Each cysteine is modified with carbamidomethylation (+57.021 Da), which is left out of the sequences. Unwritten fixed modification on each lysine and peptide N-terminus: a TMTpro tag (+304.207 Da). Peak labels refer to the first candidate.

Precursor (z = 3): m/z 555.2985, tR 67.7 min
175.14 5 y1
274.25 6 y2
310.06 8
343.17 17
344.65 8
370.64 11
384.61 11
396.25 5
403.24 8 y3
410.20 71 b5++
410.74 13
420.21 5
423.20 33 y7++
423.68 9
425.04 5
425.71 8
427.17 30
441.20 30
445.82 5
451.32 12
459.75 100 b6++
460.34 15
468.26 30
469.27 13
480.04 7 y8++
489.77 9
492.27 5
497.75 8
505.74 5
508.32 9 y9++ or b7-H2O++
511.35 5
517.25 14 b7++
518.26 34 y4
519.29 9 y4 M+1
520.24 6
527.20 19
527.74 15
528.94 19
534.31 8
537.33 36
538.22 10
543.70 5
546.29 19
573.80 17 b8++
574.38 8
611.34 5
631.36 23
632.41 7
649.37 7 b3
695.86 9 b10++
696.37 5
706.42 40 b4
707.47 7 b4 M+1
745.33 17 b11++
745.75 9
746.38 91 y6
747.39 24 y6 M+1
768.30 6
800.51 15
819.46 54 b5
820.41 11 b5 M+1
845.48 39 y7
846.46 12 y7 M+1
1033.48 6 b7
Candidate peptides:
#1 QDTGLVDLDEVR, probability 98%
Modified residues: only the fixed ones
Monoisotopic mass: 1662.8749 Da
Precursor mass error: -0.7 ppm
Explained intensity: 57%
Backbone bonds with an ion: 9 of 11
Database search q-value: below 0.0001
Taxon: Streptomyces formicae
Precursor neutral mass: 1662.874 Da

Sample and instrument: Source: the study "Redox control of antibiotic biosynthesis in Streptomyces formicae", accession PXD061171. Material from Streptomyces formicae was analysed. The sample: material: whole-cell biomass; medium: SFM agar; time: 5 days growth. Enzymatic digestion was performed using trypsin. MS/MS on Orbitrap Eclipse, fragmentation by CID. Low-resolution MS/MS; allow 0.5 m/z on fragment masses.